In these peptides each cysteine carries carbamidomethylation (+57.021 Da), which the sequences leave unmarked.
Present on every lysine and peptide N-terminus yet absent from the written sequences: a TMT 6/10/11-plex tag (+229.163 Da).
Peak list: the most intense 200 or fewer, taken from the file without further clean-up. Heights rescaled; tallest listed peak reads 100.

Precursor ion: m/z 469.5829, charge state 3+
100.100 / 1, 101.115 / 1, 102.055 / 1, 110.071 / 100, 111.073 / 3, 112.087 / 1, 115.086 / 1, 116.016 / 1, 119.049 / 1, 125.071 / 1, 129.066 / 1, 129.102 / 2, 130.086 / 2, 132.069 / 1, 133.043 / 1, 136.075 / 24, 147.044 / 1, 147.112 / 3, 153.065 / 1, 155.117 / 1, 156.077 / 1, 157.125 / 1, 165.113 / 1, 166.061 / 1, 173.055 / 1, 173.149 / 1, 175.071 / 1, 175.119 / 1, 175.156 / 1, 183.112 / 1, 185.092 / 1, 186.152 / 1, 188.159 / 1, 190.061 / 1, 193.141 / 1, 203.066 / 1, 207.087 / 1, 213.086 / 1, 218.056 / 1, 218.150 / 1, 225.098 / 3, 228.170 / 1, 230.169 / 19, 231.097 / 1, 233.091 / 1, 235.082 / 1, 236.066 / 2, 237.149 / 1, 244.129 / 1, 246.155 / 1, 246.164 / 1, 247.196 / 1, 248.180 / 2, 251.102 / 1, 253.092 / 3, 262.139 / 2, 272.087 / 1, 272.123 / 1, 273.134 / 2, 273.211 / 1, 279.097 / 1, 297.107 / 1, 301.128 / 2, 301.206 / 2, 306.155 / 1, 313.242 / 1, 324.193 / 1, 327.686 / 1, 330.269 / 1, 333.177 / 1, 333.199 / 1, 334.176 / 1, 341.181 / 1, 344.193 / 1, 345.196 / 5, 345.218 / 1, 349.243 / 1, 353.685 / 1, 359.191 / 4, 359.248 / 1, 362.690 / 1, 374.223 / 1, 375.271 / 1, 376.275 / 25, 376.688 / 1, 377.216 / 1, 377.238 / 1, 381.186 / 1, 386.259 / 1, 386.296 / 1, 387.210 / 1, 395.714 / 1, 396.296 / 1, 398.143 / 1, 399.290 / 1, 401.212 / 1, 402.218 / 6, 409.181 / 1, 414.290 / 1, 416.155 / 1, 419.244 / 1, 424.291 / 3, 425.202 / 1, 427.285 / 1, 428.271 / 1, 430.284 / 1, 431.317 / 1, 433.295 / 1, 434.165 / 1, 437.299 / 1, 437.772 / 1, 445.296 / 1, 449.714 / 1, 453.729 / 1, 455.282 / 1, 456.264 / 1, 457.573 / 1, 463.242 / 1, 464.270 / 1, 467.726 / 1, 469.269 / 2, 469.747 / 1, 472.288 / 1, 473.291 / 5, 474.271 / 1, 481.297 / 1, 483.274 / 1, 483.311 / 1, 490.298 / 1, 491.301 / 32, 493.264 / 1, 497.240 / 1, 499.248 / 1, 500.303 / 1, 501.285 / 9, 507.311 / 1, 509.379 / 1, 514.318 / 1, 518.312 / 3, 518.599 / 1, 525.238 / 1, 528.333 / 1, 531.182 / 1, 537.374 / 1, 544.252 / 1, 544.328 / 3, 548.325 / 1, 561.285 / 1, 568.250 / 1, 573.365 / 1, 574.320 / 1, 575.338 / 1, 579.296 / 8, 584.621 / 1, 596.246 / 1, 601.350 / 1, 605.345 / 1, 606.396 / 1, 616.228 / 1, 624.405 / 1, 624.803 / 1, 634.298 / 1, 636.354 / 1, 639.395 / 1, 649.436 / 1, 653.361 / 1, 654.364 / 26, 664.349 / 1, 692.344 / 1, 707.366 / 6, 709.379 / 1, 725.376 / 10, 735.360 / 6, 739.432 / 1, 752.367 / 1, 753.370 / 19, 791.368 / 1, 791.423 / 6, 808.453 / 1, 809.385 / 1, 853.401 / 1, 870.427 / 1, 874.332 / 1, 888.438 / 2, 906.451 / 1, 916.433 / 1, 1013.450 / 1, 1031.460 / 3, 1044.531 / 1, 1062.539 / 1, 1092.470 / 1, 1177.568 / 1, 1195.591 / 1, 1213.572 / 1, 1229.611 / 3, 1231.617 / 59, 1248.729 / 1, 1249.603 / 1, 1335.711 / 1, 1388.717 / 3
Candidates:
- N[Deamidated]GVDHYDK | secure, 99%
Molecular formula: C56[13C]8H97N13[15N]2O20; Theoretical neutral mass: 1405.7243 Da; Bond coverage: 7 of 7; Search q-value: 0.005; Precursor neutral mass: 1405.727 Da; Stretches of unproven order: none
Peak labels: imm H 110.071 | imm H 13C 111.073 | imm Y 136.075 | int(DH-CO) 225.098 | cleaved tag 230.169 | y2-H2O++ 237.149 | y2++ 246.155 | int(YD-CO) 251.102 | int(DH) 253.092 | int(GVD) 272.123 | int(HY-CO) 273.134 | int(YD) 279.097 | int(HY) 301.128 | y3++ 327.686 | b1+ 345.196 | y1-NH3+ 359.248 | a2+ 374.223 | y1+ 376.275 | y4-H2O++ 387.210 | b2+ 402.218 | int(GVDH) 409.181 | int(DHY) 416.155 | b6-H2O++ 449.714 | y5++ 453.729 | a3+ 473.291 | y2-NH3+ 474.271 | b3-H2O+ 483.274 | y2+ 491.301 | b3+ 501.285 | int(DHYD) 531.182 | y3-H2O+ 636.354 | y3+ 654.364 | a5+ 725.376 | b5-H2O+ 735.360 | b5+ 753.370 | y4+ 791.423 | y5-H2O+ 888.438 | y5+ 906.451 | b6+ 916.433 | b7-H2O+ 1013.450 | b7+ 1031.460 | y7-H2O+ 1044.531 | y7+ 1062.539

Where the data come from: Species of origin: Nematostella vectensis. Enzyme: trypsin. MS instrument: Q Exactive.